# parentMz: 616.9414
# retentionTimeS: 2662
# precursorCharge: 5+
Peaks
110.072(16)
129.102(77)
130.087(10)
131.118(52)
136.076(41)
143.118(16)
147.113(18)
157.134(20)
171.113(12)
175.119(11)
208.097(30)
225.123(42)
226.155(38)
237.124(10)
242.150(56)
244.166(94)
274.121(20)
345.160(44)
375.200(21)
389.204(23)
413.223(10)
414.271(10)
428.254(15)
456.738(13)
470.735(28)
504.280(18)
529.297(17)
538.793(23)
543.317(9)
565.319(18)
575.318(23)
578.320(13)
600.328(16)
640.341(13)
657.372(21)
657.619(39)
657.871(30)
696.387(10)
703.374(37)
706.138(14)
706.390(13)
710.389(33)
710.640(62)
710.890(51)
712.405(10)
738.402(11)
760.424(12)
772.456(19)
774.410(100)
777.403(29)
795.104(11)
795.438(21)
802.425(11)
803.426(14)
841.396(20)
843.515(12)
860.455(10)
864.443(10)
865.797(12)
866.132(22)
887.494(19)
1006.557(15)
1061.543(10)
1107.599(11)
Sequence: LQPDSRALHYMKKLYKTYATKEGIPK isolated at M+1
Chance of being right: 90%
Could also be: none in contention
PTMs: none
Share of listed intensity explained: 31%
Protein match: Growth/differentiation factor 9 (GDF9, O60383)
Location: 79-104
Organism: Homo sapiens
Neutral mass: 3079.671 Da (M+1 peak)
Order not fixed by the main ion series: L1-Q2, P3-K16, Y18-A19, T20-K21, G23-I24
Identified fragments: 110.072: imm H | 129.102: y1-H2O | 130.087: y1-NH3 | 136.076: imm Y | 147.113: y1 | 225.123: b2-NH3 | 226.155: y2-H2O | 242.150: b2 | 244.166: y2 | 414.271: y4 | 428.254: KEGI internal | 543.317: y5 | 640.341: PDSRAL internal | 772.456: y7 | 1006.557: y9 | 1107.599: y10

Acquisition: The sample was prepared from Homo sapiens. enzyme=trypsin. The data were collected using HCD fragmentation.